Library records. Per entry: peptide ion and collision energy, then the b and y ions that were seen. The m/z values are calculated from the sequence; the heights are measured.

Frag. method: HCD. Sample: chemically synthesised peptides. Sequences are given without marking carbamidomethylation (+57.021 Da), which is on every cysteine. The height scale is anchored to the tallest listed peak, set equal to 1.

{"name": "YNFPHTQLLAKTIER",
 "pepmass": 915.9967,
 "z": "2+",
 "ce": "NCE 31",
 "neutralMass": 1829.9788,
 "mzs": [175.119, 278.114, 417.246, 425.182, 518.293, 586.854, 646.388, 655.383, 659.294, 703.909, 717.425, 760.341, 777.444, 830.509, 834.465, 888.400, 943.594, 1001.484, 1071.652, 1114.568, 1172.700, 1185.605, 1309.759, 1406.811],
 "intensities": [0.12, 0.37, 0.03, 0.07, 0.10, 0.02, 0.16, 0.23, 0.06, 1.00, 0.14, 0.05, 0.32, 0.11, 0.03, 0.03, 0.14, 0.05, 0.15, 0.03, 0.26, 0.02, 0.09, 0.24],
 "ann": ["y(1)", "b(2)", "y(3)", "b(3)", "y(4)", "y(10) 2+", "y(5)", "y(11) 2+", "b(5)", "y(12) 2+", "y(6)", "b(6)", "y(13) 2+", "y(7)", "y(14) 2+", "b(7)", "y(8)", "b(8)", "y(9)", "b(9)", "y(10)", "b(10)", "y(11)", "y(12)"]}

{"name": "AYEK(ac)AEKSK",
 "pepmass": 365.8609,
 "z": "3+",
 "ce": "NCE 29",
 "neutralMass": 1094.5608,
 "mzs": [147.113, 234.145, 235.108, 362.240, 366.716, 431.237, 491.282, 512.769, 562.320, 732.425, 861.468],
 "intensities": [0.42, 0.47, 0.15, 0.40, 0.48, 0.29, 0.35, 0.39, 1.00, 0.49, 0.25],
 "ann": ["y(1)", "y(2)", "b(2)", "y(3)", "y(6) 2+", "y(7) 2+", "y(4)", "y(8) 2+", "y(5)", "y(6)", "y(7)"]}

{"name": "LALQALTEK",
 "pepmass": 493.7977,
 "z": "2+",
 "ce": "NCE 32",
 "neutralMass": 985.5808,
 "mzs": [147.113, 185.128, 276.155, 298.213, 345.195, 377.203, 401.737, 426.271, 490.287, 497.308, 561.324, 689.383, 802.467, 873.504],
 "intensities": [0.09, 0.84, 0.10, 0.08, 0.03, 0.36, 0.13, 0.05, 0.23, 0.04, 0.80, 0.63, 1.00, 0.63],
 "ann": ["y(1)", "b(2)", "y(2)", "b(3)", "y(6) 2+", "y(3)", "y(7) 2+", "b(4)", "y(4)", "b(5)", "y(5)", "y(6)", "y(7)", "y(8)"]}

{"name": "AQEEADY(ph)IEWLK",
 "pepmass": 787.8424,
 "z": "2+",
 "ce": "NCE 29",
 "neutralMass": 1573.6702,
 "mzs": [147.113, 200.103, 260.197, 329.146, 446.276, 458.188, 523.733, 559.252, 575.319, 688.403, 931.432, 1046.459, 1117.497, 1246.539, 1375.582],
 "intensities": [0.31, 1.00, 0.16, 0.25, 0.28, 0.10, 0.06, 0.11, 0.23, 0.11, 0.25, 0.64, 0.83, 0.36, 0.53],
 "ann": ["y(1)", "b(2)", "y(2)", "b(3)", "y(3)", "b(4)", "y(7) 2+", "y(8) 2+", "y(4)", "y(5)", "y(6)", "y(7)", "y(8)", "y(9)", "y(10)"]}

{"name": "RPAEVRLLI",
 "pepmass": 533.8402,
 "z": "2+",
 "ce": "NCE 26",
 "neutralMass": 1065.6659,
 "mzs": [132.102, 245.186, 254.161, 355.209, 411.751, 454.241, 455.790, 468.293, 613.440, 813.519, 910.572],
 "intensities": [0.09, 0.10, 0.07, 0.31, 0.12, 0.66, 0.16, 0.58, 0.68, 0.08, 1.00],
 "ann": ["y(1)", "y(2)", "b(2)", "b(6) 2+", "b(7) 2+", "b(4)", "y(8) 2+", "b(8) 2+", "y(5)", "y(7)", "y(8)"]}

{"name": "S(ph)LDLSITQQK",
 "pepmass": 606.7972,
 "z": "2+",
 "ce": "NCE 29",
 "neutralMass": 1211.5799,
 "mzs": [147.113, 275.171, 281.090, 396.117, 403.230, 409.243, 504.278, 509.201, 617.362, 704.394, 817.478, 932.505, 1045.589],
 "intensities": [0.13, 0.10, 0.15, 0.24, 0.08, 0.03, 0.48, 0.04, 0.31, 1.00, 0.67, 0.40, 0.02],
 "ann": ["y(1)", "y(2)", "b(2)", "b(3)", "y(3)", "y(7) 2+", "y(4)", "b(4)", "y(5)", "y(6)", "y(7)", "y(8)", "y(9)"]}

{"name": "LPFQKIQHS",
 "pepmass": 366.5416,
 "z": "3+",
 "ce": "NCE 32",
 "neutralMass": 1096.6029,
 "mzs": [106.050, 243.109, 371.167, 444.240, 484.251, 492.767, 612.346, 740.405, 887.473],
 "intensities": [0.16, 1.00, 0.35, 0.25, 0.68, 0.19, 0.94, 0.38, 0.36],
 "ann": ["y(1)", "y(2)", "y(3)", "y(7) 2+", "y(4)", "y(8) 2+", "y(5)", "y(6)", "y(7)"]}

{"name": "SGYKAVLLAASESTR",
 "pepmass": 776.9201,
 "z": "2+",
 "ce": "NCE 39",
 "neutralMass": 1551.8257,
 "mzs": [145.061, 175.119, 276.167, 308.124, 363.199, 436.219, 492.241, 507.256, 531.303, 579.273, 606.325, 623.362, 650.310, 719.409, 721.348, 733.404, 834.432, 947.516, 1046.584, 1117.621, 1245.716],
 "intensities": [0.04, 0.54, 0.11, 0.17, 0.44, 0.14, 0.07, 0.66, 0.02, 0.16, 0.14, 0.01, 0.32, 0.05, 0.70, 0.02, 0.79, 1.00, 0.75, 0.88, 0.15],
 "ann": ["b(2)", "y(1)", "y(2)", "b(3)", "y(3)", "b(4)", "y(4)", "b(5)", "b(11) 2+", "y(5)", "b(6)", "y(12) 2+", "y(6)", "b(7)", "y(7)", "y(14) 2+", "y(8)", "y(9)", "y(10)", "y(11)", "y(12)"]}

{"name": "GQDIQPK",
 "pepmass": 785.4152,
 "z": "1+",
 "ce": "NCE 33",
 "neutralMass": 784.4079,
 "mzs": [147.113, 186.087, 244.166, 301.114, 372.224, 414.198, 485.308, 542.257, 600.335],
 "intensities": [0.07, 0.24, 0.61, 1.00, 0.11, 0.38, 0.13, 0.11, 0.06],
 "ann": ["y(1)", "b(2)", "y(2)", "b(3)", "y(3)", "b(4)", "y(4)", "b(5)", "y(5)"]}

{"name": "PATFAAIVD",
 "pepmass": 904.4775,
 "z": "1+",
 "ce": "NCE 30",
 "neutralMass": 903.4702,
 "mzs": [169.097, 270.145, 417.213, 488.250, 559.287, 672.372, 771.440],
 "intensities": [0.13, 0.35, 0.23, 0.43, 1.00, 0.31, 0.05],
 "ann": ["b(2)", "b(3)", "b(4)", "b(5)", "b(6)", "b(7)", "b(8)"]}

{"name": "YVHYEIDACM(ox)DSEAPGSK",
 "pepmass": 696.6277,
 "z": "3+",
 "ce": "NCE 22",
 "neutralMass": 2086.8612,
 "mzs": [388.219, 459.256, 469.200, 549.216, 576.245, 584.734, 588.299, 649.763, 707.276, 750.792, 790.358, 805.388, 815.313, 850.832, 920.415, 937.393, 991.452, 1151.483],
 "intensities": [1.00, 0.30, 0.30, 0.50, 0.20, 0.20, 0.20, 0.10, 0.30, 0.20, 0.70, 0.10, 0.20, 0.60, 0.30, 0.40, 0.50, 0.20],
 "ann": ["y(4)", "y(5)", "y(9) 2+", "y(10) 2+", "b(9) 2+", "y(11) 2+", "y(6)", "b(10) 2+", "b(11) 2+", "b(12) 2+", "y(8)", "b(6)", "b(13) 2+", "b(14) 2+", "b(7)", "y(9)", "b(8)", "b(9)"]}